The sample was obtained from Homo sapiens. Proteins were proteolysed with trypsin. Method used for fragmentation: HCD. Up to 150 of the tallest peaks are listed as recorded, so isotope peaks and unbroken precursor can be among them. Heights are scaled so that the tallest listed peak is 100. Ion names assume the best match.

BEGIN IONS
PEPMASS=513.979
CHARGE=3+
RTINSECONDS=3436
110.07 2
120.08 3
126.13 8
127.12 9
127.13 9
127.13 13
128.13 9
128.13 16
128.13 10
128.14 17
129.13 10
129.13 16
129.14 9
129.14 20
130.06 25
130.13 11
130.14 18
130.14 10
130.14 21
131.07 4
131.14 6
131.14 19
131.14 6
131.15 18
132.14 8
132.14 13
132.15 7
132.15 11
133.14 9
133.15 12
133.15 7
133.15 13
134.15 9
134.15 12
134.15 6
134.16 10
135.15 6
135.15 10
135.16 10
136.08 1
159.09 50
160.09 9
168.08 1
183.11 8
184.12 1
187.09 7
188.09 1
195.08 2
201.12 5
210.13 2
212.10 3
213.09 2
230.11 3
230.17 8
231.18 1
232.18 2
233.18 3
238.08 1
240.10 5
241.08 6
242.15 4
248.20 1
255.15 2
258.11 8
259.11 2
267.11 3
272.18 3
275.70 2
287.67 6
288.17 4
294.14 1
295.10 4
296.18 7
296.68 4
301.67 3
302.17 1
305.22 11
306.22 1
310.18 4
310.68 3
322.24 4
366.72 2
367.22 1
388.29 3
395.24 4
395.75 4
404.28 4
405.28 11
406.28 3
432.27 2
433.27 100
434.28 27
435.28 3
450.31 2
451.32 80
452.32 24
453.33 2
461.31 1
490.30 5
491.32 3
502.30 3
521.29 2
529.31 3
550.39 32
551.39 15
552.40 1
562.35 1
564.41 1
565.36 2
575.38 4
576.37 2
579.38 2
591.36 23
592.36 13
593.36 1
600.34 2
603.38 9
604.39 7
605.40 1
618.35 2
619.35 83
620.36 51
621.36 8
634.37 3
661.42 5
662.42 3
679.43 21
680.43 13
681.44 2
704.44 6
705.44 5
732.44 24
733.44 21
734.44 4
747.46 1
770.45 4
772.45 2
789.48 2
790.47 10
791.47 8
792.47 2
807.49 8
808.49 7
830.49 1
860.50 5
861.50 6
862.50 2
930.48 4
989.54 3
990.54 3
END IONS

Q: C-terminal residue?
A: Lysine, written K.

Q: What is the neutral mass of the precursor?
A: In daltons, 1538.915, from (m/z − 1.00728) × 3.

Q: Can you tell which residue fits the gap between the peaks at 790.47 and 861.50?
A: The interval measures 71.03 and matches alanine (A), residue mass 71.04.

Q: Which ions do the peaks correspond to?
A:
y1+ +K[TMTpro]: 451.32
y2+ +V: 550.39
y2++: 275.70
y3+ +E: 679.43
b2+ +[TMTpro]-GV: 461.31
b4+ +VT: 661.42
b5+ +E: 790.47
b6+ +A: 861.50
b7+ +E: 990.54
b5-H2O+: 772.45
whole tag: 305.22
reporter ion: 126.13
reporter ion: 127.12
reporter ion: 127.13
reporter ion: 127.13
reporter ion: 128.13
reporter ion: 128.13
reporter ion: 128.13
reporter ion: 128.14
reporter ion: 129.13
reporter ion: 129.13
reporter ion: 129.14
reporter ion: 129.14
reporter ion: 130.13
reporter ion: 130.14
reporter ion: 130.14
reporter ion: 130.14
reporter ion: 131.14
reporter ion: 131.14
reporter ion: 131.14
reporter ion: 131.15
reporter ion: 132.14
reporter ion: 132.14
reporter ion: 132.15
reporter ion: 132.15
reporter ion: 133.14
reporter ion: 133.15
reporter ion: 133.15
reporter ion: 133.15
reporter ion: 134.15
reporter ion: 134.15
reporter ion: 134.15
reporter ion: 134.16
reporter ion: 135.15
reporter ion: 135.15
reporter ion: 135.16
whole tag 13C: 306.22
y1+ 13C: 452.32
y1+ 13C2: 453.33
y2+ 13C: 551.39
y2+ 13C2: 552.40
b4+ 13C: 662.42
y3+ 13C: 680.43
y3+ 13C2: 681.44
b5+ 13C: 791.47
b5+ 13C2: 792.47
b6+ 13C: 862.50

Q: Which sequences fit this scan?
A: [TMTpro]-GVVTEAEVK[TMTpro] (very likely)
Probable co-eluting peptide: [TMTpro]-QWLQEVK[TMTpro], 3+, precursor 513.64. Ions: b2+ 619.35, b3+ 732.44, y4+ 807.49, b4+ 860.50, b5+ 989.54